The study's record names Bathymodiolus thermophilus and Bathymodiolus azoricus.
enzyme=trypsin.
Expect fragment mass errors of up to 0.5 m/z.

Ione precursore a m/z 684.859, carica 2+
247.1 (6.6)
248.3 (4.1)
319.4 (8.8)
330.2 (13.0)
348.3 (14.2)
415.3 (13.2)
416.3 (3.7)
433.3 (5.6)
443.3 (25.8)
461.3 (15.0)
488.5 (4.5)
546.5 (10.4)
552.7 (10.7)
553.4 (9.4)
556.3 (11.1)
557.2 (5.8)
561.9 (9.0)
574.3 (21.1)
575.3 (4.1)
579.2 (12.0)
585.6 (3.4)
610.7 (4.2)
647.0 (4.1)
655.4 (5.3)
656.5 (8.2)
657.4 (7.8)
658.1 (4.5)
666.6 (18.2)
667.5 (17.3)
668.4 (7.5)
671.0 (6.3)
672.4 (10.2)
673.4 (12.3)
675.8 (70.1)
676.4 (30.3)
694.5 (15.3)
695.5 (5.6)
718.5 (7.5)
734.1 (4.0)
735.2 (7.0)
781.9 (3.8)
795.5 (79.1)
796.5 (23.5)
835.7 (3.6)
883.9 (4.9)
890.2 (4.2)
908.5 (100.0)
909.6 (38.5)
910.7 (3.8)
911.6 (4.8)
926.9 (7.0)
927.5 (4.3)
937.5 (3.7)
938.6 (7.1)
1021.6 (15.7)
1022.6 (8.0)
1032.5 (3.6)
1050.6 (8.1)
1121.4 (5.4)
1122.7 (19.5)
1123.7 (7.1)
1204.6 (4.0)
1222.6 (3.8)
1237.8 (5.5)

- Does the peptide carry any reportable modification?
  No, none to report.

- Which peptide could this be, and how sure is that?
  MDTIITDFLATK (prob. 0.99)

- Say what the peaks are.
  m/z 908.5: y8
m/z 795.5: y7
m/z 675.8: precursor-H2O 2+
m/z 909.6: y8 13C
m/z 443.3: b4-H2O
m/z 796.5: y7 13C
m/z 574.3: b5
m/z 1122.7: y10
m/z 1021.6: y9
m/z 694.5: y6
m/z 461.3: b4
m/z 348.3: b3
m/z 415.3: y4-NH3
m/z 330.2: b3-H2O
m/z 556.3: b5-H2O
m/z 546.5: a5
m/z 561.9: y10 2+
m/z 319.4: y3
m/z 1050.6: b9
m/z 1123.7: y10 13C
m/z 247.1: b2
m/z 433.3: a4
m/z 695.5: y6 13C
m/z 1237.8: y11
m/z 575.3: b5 13C
m/z 1204.6: b11-H2O
m/z 1222.6: b11
m/z 416.3: y4-NH3 13C
m/z 937.5: b8
m/z 1032.5: b9-H2O

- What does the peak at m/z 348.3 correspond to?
  Identity of m/z 348.3: b3 - the first 3 residues (MDT), charge 1+.